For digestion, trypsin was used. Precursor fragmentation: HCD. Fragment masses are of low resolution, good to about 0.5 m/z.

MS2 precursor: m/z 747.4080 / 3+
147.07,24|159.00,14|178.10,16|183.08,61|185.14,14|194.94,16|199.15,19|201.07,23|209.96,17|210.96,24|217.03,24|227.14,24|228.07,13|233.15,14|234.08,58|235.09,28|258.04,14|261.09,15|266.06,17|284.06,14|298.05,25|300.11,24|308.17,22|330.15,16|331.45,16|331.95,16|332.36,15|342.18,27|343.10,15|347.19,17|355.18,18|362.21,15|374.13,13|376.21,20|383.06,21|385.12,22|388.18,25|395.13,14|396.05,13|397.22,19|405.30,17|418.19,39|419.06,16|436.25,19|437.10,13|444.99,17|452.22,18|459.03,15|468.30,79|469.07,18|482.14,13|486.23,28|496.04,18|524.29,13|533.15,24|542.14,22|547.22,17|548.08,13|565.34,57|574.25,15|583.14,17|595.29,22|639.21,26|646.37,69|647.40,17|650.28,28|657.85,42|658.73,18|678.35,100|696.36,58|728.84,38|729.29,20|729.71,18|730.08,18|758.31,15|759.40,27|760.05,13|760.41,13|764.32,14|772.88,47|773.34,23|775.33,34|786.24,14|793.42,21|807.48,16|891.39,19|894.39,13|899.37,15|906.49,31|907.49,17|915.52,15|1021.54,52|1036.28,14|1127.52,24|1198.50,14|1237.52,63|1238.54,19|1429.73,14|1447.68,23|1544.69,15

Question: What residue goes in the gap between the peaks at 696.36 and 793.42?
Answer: The residue matching the gap of 97.06 is proline (P), residue mass 97.05.

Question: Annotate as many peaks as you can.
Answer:
147.07  y1+
201.07  a2+
234.08  y2+
330.15  y3-NH3+
347.19  y3+
397.22  b7++
418.19  y4+
468.30  b4-H2O+
486.23  b4+
533.15  y5+
565.34  b5-H2O+
646.37  y6+
647.40  y6+ iso1
678.35  b6-H2O+
696.36  b6+
759.40  y7+
772.88  y14++
775.33  b7-H2O+
793.42  b7+
906.49  y8+
907.49  y8+ iso1
1021.54  y9+
1237.52  y11+
1238.54  y11+ iso1
1447.68  y13+
1544.69  y14+

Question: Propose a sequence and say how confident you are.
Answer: EVKEPLPPLSEDFLLDALSK
Chance of being right: 99%

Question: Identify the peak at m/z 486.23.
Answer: m/z 486.23 represents b4+, namely the first 4 residues (EVKE), charge 1+.

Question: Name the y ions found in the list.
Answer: y1, y2, y3, y4, y5, y6, y7, y8, y9, y11, y13 and y14.

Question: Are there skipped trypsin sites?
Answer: The peptide has 1, after K3.